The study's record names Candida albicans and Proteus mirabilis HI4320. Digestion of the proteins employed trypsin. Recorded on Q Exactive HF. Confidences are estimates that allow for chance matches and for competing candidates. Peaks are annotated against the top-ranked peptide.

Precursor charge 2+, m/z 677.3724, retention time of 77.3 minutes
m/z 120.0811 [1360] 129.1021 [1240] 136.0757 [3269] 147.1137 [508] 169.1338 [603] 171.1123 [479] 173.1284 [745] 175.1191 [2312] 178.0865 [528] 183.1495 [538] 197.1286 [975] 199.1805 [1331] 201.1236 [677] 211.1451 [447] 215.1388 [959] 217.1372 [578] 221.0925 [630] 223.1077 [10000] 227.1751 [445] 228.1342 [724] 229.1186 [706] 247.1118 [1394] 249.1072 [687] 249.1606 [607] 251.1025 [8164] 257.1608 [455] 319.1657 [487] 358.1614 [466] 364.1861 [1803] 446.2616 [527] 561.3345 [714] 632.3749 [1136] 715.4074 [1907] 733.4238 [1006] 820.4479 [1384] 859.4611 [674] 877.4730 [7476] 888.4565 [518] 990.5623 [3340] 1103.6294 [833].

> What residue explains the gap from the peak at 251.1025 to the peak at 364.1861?
The gap amounts to 113.0836; the matching residue is leucine or isoleucine (L/I) at residue mass 113.0841.

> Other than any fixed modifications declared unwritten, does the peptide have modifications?
Negative.

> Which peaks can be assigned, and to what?
imm(Y) (136.0757); int LG (171.1123); int SI-CO (173.1284); y1 (175.1191); int LL-CO (199.1805); int SI (201.1236); a2 (223.1077); int LL (227.1751); b2 (251.1025); y2-NH3 (257.1608); b3 (364.1861); y5 (561.3345); y6 (632.3749); y7-H2O (715.4074); y7 (733.4238); y8 (820.4479); y9-H2O (859.4611); y9 (877.4730); y10 (990.5623); y11 (1103.6294)

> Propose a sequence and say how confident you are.
1. SYLLGSTASSIVR 99%

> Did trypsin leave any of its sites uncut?
No missed cleavages.

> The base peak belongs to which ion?
Assignment for m/z 223.1077: a2, i.e. the first 2 residues (SY), charge 1+, minus CO.

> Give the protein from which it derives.
Universal stress protein (PMI1954, B4F0H2, Proteus mirabilis), residues 123 to 135.